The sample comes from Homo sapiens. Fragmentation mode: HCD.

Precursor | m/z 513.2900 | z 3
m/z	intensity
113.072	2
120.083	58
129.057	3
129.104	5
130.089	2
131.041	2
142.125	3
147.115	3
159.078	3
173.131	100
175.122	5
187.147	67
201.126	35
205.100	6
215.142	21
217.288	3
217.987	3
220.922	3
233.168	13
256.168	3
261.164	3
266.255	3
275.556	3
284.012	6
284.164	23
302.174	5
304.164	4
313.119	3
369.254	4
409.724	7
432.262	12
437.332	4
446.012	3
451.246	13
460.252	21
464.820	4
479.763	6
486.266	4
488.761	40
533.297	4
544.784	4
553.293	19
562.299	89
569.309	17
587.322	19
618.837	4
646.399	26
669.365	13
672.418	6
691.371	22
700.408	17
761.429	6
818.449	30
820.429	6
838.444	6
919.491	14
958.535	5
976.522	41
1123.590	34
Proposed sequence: SLTIFGTGDTLKAIT (prob. 99%)
Elemental formula: C69H116N16O23
Error: +5.4 ppm
Intensity explained: 68%
Source protein: UPF0415 protein C7orf25 (C7orf25, Q9BPX7)
Organism: Homo sapiens
Measured neutral mass: 1536.848 Da
Order taken from the database: S1-L2, T10-T15
Peak assignments: imm F at 120.08, a2 at 173.13, b2 at 201.13, y2-18 at 215.14, b3-18 at 284.16, b3 at 302.17, y8(2+) at 409.72, y9-18(2+) at 451.25, y9(2+) at 460.25, y10-18(2+) at 479.76, y10(2+) at 488.76, y11-18(2+) at 553.29, y11(2+) at 562.30, y12(2+) at 618.84, y6 at 646.40, y13(2+) at 669.37, y7 at 761.43, y8 at 818.45, y9 at 919.49, y10 at 976.52, y11 at 1123.59